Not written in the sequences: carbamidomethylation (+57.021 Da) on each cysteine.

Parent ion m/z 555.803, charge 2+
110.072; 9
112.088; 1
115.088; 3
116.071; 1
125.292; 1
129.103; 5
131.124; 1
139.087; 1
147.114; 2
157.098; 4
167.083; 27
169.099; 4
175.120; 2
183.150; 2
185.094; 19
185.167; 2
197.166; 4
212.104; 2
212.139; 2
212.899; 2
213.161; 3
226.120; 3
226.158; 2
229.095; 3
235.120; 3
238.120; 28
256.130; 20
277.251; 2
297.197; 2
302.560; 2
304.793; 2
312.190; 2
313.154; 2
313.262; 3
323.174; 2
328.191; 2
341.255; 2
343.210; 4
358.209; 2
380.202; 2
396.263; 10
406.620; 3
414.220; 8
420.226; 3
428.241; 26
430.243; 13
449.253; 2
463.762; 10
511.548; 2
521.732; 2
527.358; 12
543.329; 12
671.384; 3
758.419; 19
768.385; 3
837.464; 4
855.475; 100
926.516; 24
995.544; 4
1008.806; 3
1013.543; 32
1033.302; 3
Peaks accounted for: 112.088 R-NH3 immonium, 157.098 a2, 167.083 b2-H2O, 169.099 internal-AP, 175.120 y1, 185.094 b2, 238.120 b3-H2O, 256.130 b3, 313.154 internal-PSQ, 343.210 y3, 428.241 y8++, 430.243 y4, 463.762 y9++, 543.329 y5, 671.384 y6, 758.419 y7, 768.385 b8, 837.464 y8-H2O, 855.475 y8, 926.516 y9, 995.544 y10-H2O, 1013.543 y10
Suggested sequence: PSAPSQLSAPR
Probability: 99%
Other possibilities: -
Modified residues: none; Chemical formula: C47H79N15O16; Theoretical neutral mass: 1109.5829 Da; Share of listed intensity explained: 75%; Species: Homo sapiens; Measured neutral mass: 1109.591 Da

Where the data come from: In terms of species, the sample is from Homo sapiens. Fragmentation technique: HCD.